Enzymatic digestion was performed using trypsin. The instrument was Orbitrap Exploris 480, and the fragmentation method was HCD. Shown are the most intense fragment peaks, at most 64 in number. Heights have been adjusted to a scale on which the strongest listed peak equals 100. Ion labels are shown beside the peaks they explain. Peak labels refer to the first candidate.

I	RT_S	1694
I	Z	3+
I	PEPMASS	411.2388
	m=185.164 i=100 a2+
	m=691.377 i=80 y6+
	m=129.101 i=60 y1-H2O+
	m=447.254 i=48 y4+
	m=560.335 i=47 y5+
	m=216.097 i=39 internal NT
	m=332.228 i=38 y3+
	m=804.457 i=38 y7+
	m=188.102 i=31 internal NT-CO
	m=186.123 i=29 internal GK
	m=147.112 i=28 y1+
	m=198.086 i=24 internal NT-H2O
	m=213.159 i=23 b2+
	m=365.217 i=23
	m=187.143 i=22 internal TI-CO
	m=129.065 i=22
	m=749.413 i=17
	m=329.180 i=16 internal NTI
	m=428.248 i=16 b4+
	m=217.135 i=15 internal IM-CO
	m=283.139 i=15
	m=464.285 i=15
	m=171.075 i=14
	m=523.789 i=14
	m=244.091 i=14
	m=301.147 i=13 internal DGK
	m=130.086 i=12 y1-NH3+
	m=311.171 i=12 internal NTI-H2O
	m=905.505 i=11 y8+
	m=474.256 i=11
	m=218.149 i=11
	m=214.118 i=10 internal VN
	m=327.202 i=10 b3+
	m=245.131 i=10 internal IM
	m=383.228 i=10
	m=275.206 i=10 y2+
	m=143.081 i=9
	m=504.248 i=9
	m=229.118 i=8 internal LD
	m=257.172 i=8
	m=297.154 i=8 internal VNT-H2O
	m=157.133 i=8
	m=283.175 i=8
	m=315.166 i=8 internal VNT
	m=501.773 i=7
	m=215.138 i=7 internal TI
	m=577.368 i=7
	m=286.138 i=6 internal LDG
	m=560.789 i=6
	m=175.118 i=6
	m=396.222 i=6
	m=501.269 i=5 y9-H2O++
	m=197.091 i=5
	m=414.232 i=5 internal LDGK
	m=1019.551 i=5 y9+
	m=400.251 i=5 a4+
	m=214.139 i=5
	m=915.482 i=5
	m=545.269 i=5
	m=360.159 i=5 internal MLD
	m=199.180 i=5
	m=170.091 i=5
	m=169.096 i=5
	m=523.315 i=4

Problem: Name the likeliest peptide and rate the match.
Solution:
1. LVNTIMLDGKK (confident)

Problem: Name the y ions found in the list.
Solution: y1, y2, y3, y4, y5, y6, y7, y8 and y9.

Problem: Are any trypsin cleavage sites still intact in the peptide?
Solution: The enzyme failed to cut after K10, giving a count of 1.

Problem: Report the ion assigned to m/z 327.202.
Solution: The ion observed at m/z 327.202 is b3+. It represents the first 3 residues (LVN), charge 1+.

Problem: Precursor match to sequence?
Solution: The m/z calculates to 411.2408, so the error is -4.9 ppm.